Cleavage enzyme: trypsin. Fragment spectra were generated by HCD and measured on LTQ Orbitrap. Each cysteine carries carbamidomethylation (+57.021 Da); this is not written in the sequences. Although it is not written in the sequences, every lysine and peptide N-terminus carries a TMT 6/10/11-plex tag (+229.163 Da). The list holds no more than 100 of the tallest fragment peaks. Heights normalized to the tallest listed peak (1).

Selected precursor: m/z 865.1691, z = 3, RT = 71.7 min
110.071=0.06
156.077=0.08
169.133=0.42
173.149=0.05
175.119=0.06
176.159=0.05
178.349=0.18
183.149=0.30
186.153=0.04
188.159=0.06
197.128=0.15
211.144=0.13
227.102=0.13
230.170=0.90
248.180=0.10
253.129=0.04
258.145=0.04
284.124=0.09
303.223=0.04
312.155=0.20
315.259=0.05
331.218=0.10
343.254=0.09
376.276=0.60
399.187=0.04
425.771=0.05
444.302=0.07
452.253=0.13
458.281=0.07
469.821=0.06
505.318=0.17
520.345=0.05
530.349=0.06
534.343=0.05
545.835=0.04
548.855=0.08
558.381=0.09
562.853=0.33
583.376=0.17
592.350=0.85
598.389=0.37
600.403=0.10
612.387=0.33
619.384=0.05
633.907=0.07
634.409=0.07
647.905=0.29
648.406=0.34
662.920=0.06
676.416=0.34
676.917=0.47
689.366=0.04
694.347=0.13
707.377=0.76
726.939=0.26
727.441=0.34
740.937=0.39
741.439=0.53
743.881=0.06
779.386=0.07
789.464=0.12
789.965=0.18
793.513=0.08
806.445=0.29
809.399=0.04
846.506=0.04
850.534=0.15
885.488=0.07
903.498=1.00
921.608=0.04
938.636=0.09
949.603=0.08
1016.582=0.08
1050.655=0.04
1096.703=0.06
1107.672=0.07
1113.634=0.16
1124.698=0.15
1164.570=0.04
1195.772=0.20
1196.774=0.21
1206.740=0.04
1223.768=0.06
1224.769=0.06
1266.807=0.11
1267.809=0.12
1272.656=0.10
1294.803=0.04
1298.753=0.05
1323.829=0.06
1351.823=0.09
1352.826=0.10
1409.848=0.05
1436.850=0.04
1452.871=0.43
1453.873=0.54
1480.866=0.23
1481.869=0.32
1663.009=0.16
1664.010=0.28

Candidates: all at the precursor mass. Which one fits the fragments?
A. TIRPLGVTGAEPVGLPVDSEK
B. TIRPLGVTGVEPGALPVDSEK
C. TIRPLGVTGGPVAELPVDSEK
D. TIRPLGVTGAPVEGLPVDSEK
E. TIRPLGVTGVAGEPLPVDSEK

E; TIRPLGVTGVAGEPLPVDSEK. Matched b and y ions per candidate: 15 for A, 19 for B, 15 for C, 15 for D and 24 for E.

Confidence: 99%
Marked peaks:
376.276 → y1
505.318 → y2
592.350 → y3
707.377 → y4
806.445 → y5
903.498 → y6
452.253 → y6++
1016.582 → y7
1113.634 → y8
331.218 → b1
444.302 → b2
600.403 → b3
534.343 → b8++
1124.698 → b9
562.853 → b9++
1223.768 → b10
612.387 → b10++
1294.803 → b11
647.905 → b11++
1351.823 → b12
676.416 → b12++
1480.866 → b13
740.937 → b13++
789.464 → b14++
689.366 → y4-H2O
885.488 → y6-H2O
583.376 → b3-NH3
793.513 → b5-NH3
850.534 → b6-NH3
425.771 → b6-NH3++
949.603 → b7-NH3
1050.655 → b8-NH3
1107.672 → b9-NH3
1206.740 → b10-NH3
303.223 → a1
1096.703 → a9
1195.772 → a10
1266.807 → a11
1323.829 → a12
1452.871 → a13
169.133 → PV-CO internal
183.149 → PL-CO internal
197.128 → PV internal
211.144 → PL internal
227.102 → EP internal
258.145 → GVT internal
284.124 → GEP internal
312.155 → PVD internal
399.187 → PVDS internal
230.170 → intact tag
648.406 → b11++ iso1
676.917 → b12++ iso1
741.439 → b13++ iso1
789.965 → b14++ iso1
1196.774 → a10 iso1
1224.769 → b10 iso1
1267.809 → a11 iso1
1352.826 → b12 iso1
1453.873 → a13 iso1
1481.869 → b13 iso1